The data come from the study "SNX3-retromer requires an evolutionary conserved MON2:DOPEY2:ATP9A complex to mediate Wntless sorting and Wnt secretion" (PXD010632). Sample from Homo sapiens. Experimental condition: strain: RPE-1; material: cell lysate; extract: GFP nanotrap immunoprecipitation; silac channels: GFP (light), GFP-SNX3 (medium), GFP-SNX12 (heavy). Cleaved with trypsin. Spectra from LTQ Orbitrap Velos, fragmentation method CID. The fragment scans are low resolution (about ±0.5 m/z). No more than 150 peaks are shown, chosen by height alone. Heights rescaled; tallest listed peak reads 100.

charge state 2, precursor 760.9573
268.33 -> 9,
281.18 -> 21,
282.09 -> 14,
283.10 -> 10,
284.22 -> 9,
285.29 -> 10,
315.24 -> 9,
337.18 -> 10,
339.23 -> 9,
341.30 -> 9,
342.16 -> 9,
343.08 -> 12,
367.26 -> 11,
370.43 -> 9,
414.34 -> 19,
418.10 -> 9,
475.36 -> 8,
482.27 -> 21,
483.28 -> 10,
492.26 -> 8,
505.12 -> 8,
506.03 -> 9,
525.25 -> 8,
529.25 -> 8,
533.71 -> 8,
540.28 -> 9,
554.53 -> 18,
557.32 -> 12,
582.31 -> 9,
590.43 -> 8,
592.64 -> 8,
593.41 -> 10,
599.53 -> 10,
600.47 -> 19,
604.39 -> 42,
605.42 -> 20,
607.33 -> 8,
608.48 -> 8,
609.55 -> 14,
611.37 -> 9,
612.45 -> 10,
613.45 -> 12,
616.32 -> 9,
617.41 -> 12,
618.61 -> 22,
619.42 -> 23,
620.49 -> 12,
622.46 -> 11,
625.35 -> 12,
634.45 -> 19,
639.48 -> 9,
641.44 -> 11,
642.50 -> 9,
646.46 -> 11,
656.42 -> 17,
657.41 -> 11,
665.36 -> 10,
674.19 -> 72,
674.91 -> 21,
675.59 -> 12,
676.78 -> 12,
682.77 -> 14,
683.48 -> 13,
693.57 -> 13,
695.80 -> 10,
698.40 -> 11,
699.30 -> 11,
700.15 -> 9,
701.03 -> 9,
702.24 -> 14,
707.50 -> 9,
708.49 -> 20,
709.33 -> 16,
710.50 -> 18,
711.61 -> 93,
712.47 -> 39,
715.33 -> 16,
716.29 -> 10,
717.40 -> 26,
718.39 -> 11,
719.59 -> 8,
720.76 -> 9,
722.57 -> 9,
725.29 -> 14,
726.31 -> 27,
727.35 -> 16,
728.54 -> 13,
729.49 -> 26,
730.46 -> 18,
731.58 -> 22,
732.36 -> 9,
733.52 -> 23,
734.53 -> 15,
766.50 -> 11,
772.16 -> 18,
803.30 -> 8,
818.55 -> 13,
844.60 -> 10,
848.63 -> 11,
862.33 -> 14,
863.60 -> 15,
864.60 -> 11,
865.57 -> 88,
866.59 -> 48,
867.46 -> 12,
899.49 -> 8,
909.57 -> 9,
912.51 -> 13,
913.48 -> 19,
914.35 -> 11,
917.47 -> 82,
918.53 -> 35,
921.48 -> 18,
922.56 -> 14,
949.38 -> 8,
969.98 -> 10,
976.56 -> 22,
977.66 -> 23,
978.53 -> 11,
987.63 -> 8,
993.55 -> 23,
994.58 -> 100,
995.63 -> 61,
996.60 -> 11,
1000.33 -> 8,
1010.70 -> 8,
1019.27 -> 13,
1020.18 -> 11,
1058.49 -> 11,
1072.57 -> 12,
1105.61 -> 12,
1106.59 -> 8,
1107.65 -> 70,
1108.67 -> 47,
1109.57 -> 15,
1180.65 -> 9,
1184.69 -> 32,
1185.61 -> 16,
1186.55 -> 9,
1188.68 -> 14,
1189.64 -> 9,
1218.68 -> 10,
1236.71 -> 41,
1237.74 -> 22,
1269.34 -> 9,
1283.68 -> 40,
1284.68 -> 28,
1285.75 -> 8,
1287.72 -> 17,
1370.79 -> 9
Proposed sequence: VGQEIEVR(+6)PGIVSK(+4) (very strong)
PTMs: a heavy SILAC label on R8 and a SILAC label on K14
Intensity explained: 36%
Bonds covered: 10 of 13
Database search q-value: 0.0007
Source protein: Eukaryotic translation initiation factor 2 subunit 3 (EIF2S3, P41091)
Location: 290-303
Fragment ions: 337.18 is y3, 604.39 is y6, 605.42 is y6 13C, 711.61 is y13²⁺, 766.50 is y7, 865.57 is y8, 866.59 is y8 13C, 899.49 is b8-H2O, 917.47 is b8, 918.53 is b8 13C, 976.56 is y9-H2O, 994.58 is y9, 995.63 is y9 13C, 1107.65 is y10, 1108.67 is y10 13C, 1184.69 is b11, 1185.61 is b11 13C, 1218.68 is y11-H2O, 1236.71 is y11, 1237.74 is y11 13C, 1283.68 is b12, 1284.68 is b12 13C, 1370.79 is b13